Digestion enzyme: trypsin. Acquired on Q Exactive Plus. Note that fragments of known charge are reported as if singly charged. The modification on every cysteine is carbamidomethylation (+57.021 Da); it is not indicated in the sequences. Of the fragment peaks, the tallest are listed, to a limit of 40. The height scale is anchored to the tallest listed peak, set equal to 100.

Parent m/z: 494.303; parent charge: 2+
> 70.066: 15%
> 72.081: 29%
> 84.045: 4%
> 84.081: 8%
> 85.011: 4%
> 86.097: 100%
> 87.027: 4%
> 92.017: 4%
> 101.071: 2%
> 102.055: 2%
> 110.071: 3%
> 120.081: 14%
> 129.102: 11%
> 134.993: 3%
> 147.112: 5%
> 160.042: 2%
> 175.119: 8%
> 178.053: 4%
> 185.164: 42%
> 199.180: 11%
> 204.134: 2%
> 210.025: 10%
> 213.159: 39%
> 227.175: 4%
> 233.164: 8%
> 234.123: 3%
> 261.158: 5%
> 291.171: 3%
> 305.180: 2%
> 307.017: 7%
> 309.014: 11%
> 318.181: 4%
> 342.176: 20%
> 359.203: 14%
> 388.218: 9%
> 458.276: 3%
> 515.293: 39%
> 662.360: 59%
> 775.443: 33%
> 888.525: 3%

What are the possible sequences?
VLIFGVPSR
Posterior probability: 0.99

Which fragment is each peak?
P immonium	70.066
V immonium	72.081
L/I immonium	86.097
F immonium	120.081
y1	175.119
a2	185.164
int. LI-CO	199.180
b2	213.159
int. LI	227.175
int. IF-CO	233.164
int. IF	261.158
int. IFG	318.181
y3-NH3	342.176
y3	359.203
y5	515.293
y6	662.360
y7	775.443
y8	888.525

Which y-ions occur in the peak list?
y1, y3, y5, y6, y7 and y8.

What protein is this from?
Delta-aminolevulinic acid dehydratase (ALAD, P13716), residues 76 to 84.

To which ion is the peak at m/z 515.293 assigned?
m/z 515.293 corresponds to y5, i.e. the last 5 residues (GVPSR), charge 1+.

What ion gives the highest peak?
m/z 86.097 is identified as L/I immonium, representing the immonium ion of leucine or isoleucine.